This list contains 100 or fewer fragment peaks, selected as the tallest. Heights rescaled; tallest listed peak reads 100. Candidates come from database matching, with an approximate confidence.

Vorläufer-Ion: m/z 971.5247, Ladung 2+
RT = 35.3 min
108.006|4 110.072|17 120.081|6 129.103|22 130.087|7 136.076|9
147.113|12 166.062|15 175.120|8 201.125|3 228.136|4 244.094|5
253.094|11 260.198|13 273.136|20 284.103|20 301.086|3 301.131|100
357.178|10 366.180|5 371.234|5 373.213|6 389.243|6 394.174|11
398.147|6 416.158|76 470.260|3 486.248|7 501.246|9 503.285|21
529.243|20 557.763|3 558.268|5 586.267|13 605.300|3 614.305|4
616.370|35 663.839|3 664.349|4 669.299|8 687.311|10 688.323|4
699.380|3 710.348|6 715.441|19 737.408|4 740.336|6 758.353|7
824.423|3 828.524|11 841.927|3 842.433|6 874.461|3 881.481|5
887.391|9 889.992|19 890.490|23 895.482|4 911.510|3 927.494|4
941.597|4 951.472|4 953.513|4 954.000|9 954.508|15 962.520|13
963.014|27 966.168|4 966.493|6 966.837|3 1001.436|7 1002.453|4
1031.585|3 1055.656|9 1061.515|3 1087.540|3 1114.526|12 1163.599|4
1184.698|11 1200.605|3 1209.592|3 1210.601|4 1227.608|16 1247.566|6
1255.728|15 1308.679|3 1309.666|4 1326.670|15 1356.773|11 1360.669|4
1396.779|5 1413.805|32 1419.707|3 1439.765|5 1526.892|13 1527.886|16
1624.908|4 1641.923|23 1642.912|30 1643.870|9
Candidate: YHDLGTAENLLVLNELK (99%)
Modified residues: none
Elemental formula: C87H140N22O28
Calculated mass: 1941.0207 Da
Precursor mass error: +7.3 ppm
Intensity explained: 78%
Cleavages seen: 16 of 16
Organism: Nitratidesulfovibrio vulgaris
Order taken from the database: none
Ion assignments:
m/z 147.113: y1
m/z 260.198: y2
m/z 389.243: y3
m/z 503.285: y4
m/z 616.370: y5
m/z 715.441: y6
m/z 828.524: y7
m/z 941.597: y8
m/z 1055.656: y9
m/z 1184.698: y10
m/z 1255.728: y11
m/z 1356.773: y12
m/z 1413.805: y13
m/z 1526.892: y14
m/z 1641.923: y15
m/z 889.992: y16^2
m/z 301.131: b2
m/z 416.158: b3
m/z 529.243: b4
m/z 586.267: b5
m/z 687.311: b6
m/z 758.353: b7
m/z 887.391: b8
m/z 1001.436: b9
m/z 1114.526: b10
m/z 557.763: b10^2
m/z 1227.608: b11
m/z 614.305: b11^2
m/z 1326.670: b12
m/z 663.839: b12^2
m/z 1439.765: b13
m/z 841.927: b15^2
m/z 129.103: y1-H2O
m/z 130.087: y1-NH3
m/z 371.234: y3-H2O
m/z 1396.779: y13-NH3
m/z 1624.908: y15-NH3
m/z 881.481: y16-NH3^2
m/z 398.147: b3-H2O
m/z 669.299: b6-H2O
m/z 740.336: b7-H2O
m/z 1209.592: b11-H2O
m/z 1210.601: b11-NH3
m/z 605.300: b11-H2O^2
m/z 1308.679: b12-H2O
m/z 1309.666: b12-NH3
m/z 273.136: a2
m/z 501.246: a4
m/z 558.268: a5
m/z 962.520: parent-H2O^2
m/z 963.014: parent-NH3^2
m/z 228.136: internal NL
m/z 244.094: internal EN
m/z 253.094: internal HD
m/z 357.178: internal ENL
m/z 366.180: internal HDL
m/z 470.260: internal ENLL
m/z 110.072: immonium H
m/z 136.076: immonium Y
m/z 842.433: b15^2 M+1
m/z 890.490: y16^2 M+1
m/z 1527.886: y14 M+1

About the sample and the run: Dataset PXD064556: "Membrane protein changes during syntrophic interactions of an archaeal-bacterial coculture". Organisms in this study: Nitratidesulfovibrio vulgaris str. Hildenborough and Methanococcus maripaludis S2. Sample details: material: whole cells; medium: CCMA medium, anaerobic, 37 °C; time: stationary phase. Digestion was done with trypsin. Recorded with HCD fragmentation (instrument: Orbitrap Exploris 480).